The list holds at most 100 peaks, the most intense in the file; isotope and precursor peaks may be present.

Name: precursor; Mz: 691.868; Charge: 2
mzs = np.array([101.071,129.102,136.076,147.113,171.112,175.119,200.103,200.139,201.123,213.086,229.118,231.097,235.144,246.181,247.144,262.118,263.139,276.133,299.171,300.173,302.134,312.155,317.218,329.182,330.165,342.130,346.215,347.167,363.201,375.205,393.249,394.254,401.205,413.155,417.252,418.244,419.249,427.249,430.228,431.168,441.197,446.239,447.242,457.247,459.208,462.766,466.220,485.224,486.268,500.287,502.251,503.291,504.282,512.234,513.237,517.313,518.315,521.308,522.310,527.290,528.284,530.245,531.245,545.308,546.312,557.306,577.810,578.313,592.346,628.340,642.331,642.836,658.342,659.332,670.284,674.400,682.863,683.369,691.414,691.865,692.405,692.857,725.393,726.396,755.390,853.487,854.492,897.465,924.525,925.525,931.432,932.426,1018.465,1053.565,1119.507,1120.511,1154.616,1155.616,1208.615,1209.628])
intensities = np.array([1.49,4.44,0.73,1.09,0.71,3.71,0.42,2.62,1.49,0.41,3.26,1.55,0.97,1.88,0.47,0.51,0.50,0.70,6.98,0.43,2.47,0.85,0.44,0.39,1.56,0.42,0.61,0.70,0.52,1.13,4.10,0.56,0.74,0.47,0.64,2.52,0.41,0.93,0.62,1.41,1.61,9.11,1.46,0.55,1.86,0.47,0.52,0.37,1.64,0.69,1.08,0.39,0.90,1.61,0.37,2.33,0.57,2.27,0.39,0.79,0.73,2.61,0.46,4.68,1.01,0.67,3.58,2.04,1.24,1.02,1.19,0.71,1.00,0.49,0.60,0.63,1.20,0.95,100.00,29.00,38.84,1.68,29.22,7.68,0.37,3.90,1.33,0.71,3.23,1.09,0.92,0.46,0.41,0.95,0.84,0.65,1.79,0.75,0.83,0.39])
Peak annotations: y1 = 175.119, internal-AK = 200.139, a2 = 201.123, internal-ET-H2O = 213.086, b2 = 229.118, internal-ET = 231.097, internal-TEA = 302.134, b3-H2O = 312.155, internal-EAK = 329.182, b3 = 330.165, y7(2+) = 363.201, y8-H2O(2+) = 418.244, y8(2+) = 427.249, internal-TEAK = 430.228, b4-H2O = 441.197, b4 = 459.208, y9(2+) = 462.766, y4 = 486.268, a5 = 502.251, b5-H2O = 512.234, b5-H2O isotope = 513.237, y10(2+) = 527.290, b5 = 530.245, b5 isotope = 531.245, y5 = 557.306, y11(2+) = 577.810, y11(2+) isotope = 578.313, y6 = 628.340, y12(2+) = 642.331, y12(2+) isotope = 642.836, b6 = 658.342, prec-H2O(2+) = 682.863, prec-H2O(2+) isotope = 683.369, prec(2+) = 691.865, y7 = 725.393, y7 isotope = 726.396, b7 = 755.390, y8 = 853.487, y8 isotope = 854.492, b9 = 897.465, y9 = 924.525, y9 isotope = 925.525, y10 = 1053.565, y11 = 1154.616, y11 isotope = 1155.616, b12 = 1208.615, b12 isotope = 1209.628
Peptide: VETEAKPAAPVDR
Match probability: 99%
Modifications: none | Molecular formula: C59H99N17O21 | Matched intensity: 39% | Bond coverage: 10 of 12 | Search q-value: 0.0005 | Protein match: Small heat shock protein (hspF, Q1MI33) | Species: Rhizobium johnstonii | Neutral mass: 1381.721 Da | Residues the ladder does not order: P10-D12

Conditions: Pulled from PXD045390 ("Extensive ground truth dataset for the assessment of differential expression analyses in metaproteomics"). Proteolysis was carried out with trypsin. Instrument and fragmentation method: Orbitrap Exploris 480, HCD.